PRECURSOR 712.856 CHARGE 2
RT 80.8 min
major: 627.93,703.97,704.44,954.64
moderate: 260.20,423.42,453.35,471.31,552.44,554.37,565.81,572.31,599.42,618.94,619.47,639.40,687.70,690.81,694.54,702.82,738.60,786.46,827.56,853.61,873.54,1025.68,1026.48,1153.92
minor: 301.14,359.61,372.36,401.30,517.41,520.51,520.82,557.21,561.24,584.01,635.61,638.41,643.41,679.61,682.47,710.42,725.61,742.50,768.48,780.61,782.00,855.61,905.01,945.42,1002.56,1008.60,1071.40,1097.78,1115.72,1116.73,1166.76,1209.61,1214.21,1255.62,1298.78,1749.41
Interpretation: AVTGAATDVSEIYK - near certain, 99%
Mods: none; Elemental formula: C62H101N15O23; Calculated mass: 1423.7195 Da; Bonds covered: 10 of 13; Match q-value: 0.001; Protein's organism: Desulfonema limicola; Neutral mass: 1423.697 Da; Residues whose order the peaks leave open: A1-V2, G4-A5, Y13-K14
Annotated peaks: 372.36 -> a5, 423.42 -> y3, 453.35 -> b6-H2O, 471.31 -> b6, 552.44 -> y4, 554.37 -> b7-H2O, 572.31 -> b7, 618.94 -> y12-H2O^2+, 627.93 -> y12^2+, 639.40 -> y5, 687.70 -> b8, 703.97 -> precursor-H2O^2+, 738.60 -> y6, 768.48 -> b9-H2O, 786.46 -> b9, 853.61 -> y7, 855.61 -> b10-H2O, 873.54 -> b10, 954.64 -> y8, 1002.56 -> b11, 1008.60 -> y9-NH3, 1025.68 -> y9, 1097.78 -> b12-H2O, 1115.72 -> b12, 1116.73 -> b12 M+1, 1153.92 -> y11

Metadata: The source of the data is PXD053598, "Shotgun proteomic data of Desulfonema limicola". Sample species: Desulfonema limicola str. Jadebusen. Sample conditions: strain: Jadebusen; material: cells; extract: whole-cell urea/thiourea lysate, tryptic in-solution digest (shotgun). Proteins were cut into peptides with trypsin. Analysis was carried out on Bruker Daltonics amaZon series. Fragment m/z values are accurate only to about 0.5.